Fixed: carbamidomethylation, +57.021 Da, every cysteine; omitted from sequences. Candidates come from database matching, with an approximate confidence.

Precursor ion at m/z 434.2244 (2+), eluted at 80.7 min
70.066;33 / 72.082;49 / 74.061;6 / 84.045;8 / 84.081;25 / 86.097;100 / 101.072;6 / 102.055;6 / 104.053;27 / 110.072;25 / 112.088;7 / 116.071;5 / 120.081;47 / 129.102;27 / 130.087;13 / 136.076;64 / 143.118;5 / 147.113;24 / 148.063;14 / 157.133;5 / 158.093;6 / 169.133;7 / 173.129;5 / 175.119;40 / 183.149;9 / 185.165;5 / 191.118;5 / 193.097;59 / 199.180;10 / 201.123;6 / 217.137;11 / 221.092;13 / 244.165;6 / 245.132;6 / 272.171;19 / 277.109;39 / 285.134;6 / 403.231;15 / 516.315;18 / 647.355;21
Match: GYMLLDR (confidence 95%)
PTMs: none
Formula: C38H62N10O11S
Theoretical neutral mass: 866.4320 Da
Backbone bonds with an ion: 4 of 6
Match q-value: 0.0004
Protein's organism: Caenorhabditis elegans
Observed mass: 866.434 Da
Order not fixed by the main ion series: G1-Y2, L5-D6
Identified fragments: 175.119: y1; 403.231: y3; 516.315: y4; 647.355: y5; 221.092: b2; 158.093: y1-NH3; 193.097: a2; 217.137: int ML-CO; 245.132: int ML; 86.097: imm(L/I); 104.053: imm(M); 112.088: imm(R-NH3); 136.076: imm(Y)

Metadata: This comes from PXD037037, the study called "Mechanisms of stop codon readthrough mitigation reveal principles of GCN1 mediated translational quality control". The study covers Caenorhabditis elegans and Homo sapiens. The protease used was trypsin. Mass spectrometer: Q Exactive HF. Fragmentation method: HCD.